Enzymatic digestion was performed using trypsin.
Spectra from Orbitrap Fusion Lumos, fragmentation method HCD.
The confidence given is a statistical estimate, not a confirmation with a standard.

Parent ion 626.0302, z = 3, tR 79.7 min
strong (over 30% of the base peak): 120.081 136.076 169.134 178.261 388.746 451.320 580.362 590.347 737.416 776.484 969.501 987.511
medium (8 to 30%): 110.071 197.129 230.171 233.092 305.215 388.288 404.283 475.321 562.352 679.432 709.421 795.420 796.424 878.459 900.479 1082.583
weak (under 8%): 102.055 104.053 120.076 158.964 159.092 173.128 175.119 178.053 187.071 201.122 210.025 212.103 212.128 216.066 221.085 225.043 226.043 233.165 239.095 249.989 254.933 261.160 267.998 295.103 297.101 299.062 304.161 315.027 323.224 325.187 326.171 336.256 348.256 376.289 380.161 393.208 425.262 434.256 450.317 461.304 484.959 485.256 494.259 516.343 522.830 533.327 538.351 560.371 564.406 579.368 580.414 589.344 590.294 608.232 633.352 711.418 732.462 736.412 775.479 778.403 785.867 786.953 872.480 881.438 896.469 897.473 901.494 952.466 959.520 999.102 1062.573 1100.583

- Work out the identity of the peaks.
  102.055 imm(E) | 120.081 imm(F) | 136.076 imm(Y) | 169.134 int(PV-CO) | 173.128 int(SL-CO) | 187.071 int(AD) | 197.129 int(PV) | 201.122 int(SL) | 305.215 cleaved tag | 326.171 int(PVE) | 376.289 a1 | 388.746 y4²⁺ | 404.283 b1 | 451.320 y1 | 475.321 b2 | 562.352 a3 | 580.362 y2 | 590.347 b3 | 679.432 y3 | 709.421 a4 | 737.416 b4 | 776.484 y4 | 872.480 a5 | 900.479 b5 | 959.520 a6 | 969.501 b6-H2O | 987.511 b6 | 1082.583 b7-H2O

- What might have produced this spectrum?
  (tmtpro)-VADFYSLPVEK(tmtpro)
Probability correct: 99%

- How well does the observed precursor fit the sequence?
  Against the calculated m/z of 626.0286, the error is +2.6 ppm.

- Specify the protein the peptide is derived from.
  Ubiquitin carboxyl-terminal hydrolase 40 (Usp40, Q8BWR4), residues 1106 to 1116.

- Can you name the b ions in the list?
  b1, b2, b3, b4, b5 and b6.

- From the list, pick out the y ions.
  y1, y2, y3 and y4.